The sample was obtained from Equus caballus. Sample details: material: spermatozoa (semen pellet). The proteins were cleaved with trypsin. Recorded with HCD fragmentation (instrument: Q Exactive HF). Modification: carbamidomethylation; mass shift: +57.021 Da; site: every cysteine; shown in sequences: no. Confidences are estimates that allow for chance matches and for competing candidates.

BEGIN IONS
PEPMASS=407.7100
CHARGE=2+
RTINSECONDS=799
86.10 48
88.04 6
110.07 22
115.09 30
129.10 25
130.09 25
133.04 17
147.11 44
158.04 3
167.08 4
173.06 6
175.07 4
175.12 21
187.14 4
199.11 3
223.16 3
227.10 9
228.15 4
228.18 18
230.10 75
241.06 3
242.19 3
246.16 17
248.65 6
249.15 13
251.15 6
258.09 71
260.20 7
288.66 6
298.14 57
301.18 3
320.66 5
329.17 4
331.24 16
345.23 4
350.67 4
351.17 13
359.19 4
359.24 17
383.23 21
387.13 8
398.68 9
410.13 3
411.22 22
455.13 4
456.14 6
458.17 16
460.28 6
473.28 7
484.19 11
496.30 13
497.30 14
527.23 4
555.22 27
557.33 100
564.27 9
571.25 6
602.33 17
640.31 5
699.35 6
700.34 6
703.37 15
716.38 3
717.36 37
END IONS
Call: PCPEAIK [0.99]
Modifications: only the fixed ones | Intensity explained: 65% | Backbone bonds with an ion: 6 of 6 | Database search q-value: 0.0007 | From protein: Tetraspanin (CD9, A0A9L0RYK0) | Location: 223-229 | Taxon: Equus caballus | Stretches of unproven order: none
Ions assigned:
147.11,y1
260.20,y2
331.24,y3
460.28,y4
557.33,y5
717.36,y6
359.19,y6^2
258.09,b2
484.19,b4
555.22,b5
129.10,y1-H2O
130.09,y1-NH3
242.19,y2-H2O
699.35,y6-H2O
700.34,y6-NH3
350.67,y6-NH3^2
230.10,a2
527.23,a5
199.11,internal PE-CO
227.10,internal PE
298.14,internal PEA
387.13,internal CPE
411.22,internal PEAI
458.17,internal CPEA
86.10,imm(L/I)
133.04,imm(C(cam))